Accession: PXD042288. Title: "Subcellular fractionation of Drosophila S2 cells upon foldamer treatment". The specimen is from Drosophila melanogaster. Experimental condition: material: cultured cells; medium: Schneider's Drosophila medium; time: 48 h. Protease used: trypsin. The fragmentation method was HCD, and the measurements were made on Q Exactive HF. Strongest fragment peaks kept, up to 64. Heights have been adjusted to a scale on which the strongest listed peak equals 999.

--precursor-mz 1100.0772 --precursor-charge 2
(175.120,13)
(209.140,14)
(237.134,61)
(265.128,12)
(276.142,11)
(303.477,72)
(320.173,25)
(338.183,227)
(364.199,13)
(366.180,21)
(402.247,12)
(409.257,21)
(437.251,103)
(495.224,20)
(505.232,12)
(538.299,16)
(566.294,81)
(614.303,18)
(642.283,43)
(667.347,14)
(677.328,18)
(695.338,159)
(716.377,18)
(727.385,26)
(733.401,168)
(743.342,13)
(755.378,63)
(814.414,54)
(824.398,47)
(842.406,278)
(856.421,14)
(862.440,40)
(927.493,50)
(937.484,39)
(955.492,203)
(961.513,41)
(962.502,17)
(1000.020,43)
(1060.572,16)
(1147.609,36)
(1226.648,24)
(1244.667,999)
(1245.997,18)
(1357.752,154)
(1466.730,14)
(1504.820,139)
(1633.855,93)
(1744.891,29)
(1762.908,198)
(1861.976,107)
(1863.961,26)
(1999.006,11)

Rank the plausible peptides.
TVHVEEFIPSVVEPSFGIGR (secure)

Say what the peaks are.
175.120 -> y1, 209.140 -> internal VH-CO, 237.134 -> internal VH, 320.173 -> b3-H2O, 338.183 -> b3, 366.180 -> internal HVE, 402.247 -> y4, 409.257 -> a4, 437.251 -> b4, 495.224 -> internal HVEE, 505.232 -> internal VEEF, 538.299 -> a5, 566.294 -> b5, 667.347 -> a6, 677.328 -> b6-H2O, 695.338 -> b6, 716.377 -> y7-NH3, 733.401 -> y7, 814.414 -> a7, 824.398 -> b7-H2O, 842.406 -> b7, 862.440 -> y8, 927.493 -> a8, 937.484 -> b8-H2O, 955.492 -> b8, 961.513 -> y9, 1000.020 -> y18++, 1060.572 -> y10, 1147.609 -> y11, 1226.648 -> y12-H2O, 1244.667 -> y12, 1357.752 -> y13, 1504.820 -> y14, 1633.855 -> y15, 1744.891 -> y16-H2O, 1762.908 -> y16, 1861.976 -> y17

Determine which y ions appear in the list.
y1, y4, y7, y8, y9, y10, y11, y12, y13, y14, y15, y16, y17 and y18.